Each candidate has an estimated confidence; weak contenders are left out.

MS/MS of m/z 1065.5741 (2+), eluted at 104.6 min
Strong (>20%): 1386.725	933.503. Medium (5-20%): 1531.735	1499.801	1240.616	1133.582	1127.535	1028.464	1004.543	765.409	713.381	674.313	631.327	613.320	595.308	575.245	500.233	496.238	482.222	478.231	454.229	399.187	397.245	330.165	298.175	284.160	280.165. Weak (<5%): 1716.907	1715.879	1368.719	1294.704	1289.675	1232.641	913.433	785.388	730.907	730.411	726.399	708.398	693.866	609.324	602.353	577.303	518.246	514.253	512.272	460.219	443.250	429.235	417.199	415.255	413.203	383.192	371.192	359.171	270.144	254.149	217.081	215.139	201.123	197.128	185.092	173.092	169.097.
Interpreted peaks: 602.353 = y_5; 765.409 = y_6; 933.503 = y_8; 1004.543 = y_9; 1133.582 = y_10; 1232.641 = y_11; 1289.675 = y_12; 1386.725 = y_13; 693.866 = y_13++; 1499.801 = y_14; 1715.879 = y_16; 215.139 = b_2; 415.255 = b_4; 631.327 = b_6; 1294.704 = b_13; 1368.719 = y_13-H2O; 197.128 = b_2-H2O; 298.175 = b_3-H2O; 397.245 = b_4-H2O; 613.320 = b_6-H2O; 726.399 = b_7-H2O; 169.097 = int(AP); 201.123 = int(TV); 217.081 = int(SE); 254.149 = int(PGV); 330.165 = int(SEI); 383.192 = int(PGVE); 417.199 = int(TVSE); 429.235 = int(VSEI); 454.229 = int(PGVEA); 460.219 = int(PAYQ); 575.245 = int(PAYQD); 674.313 = int(PAYQDV)
Suggested sequence: ITTVSEIPGVEAPAYQDVLK
Probability: 99%
Chemical formula: C96H156N22O32
Calculated mass: 2129.1256 Da
Precursor mass error: +3.8 ppm
Explained intensity: 65%
Observed mass: 2129.134 Da
Residues whose order the peaks leave open: I1-T2, T3-V4, S5-E6, Q16-K20

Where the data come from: Organisms in this study: Alteromonas macleodii and Ruegeria pomeroyi DSS-3. The sample: strain: DSS-3; material: cells; medium: glucose + acetate. Proteolytic enzyme: trypsin. The mass spectrometer used for acquisition was Orbitrap Fusion.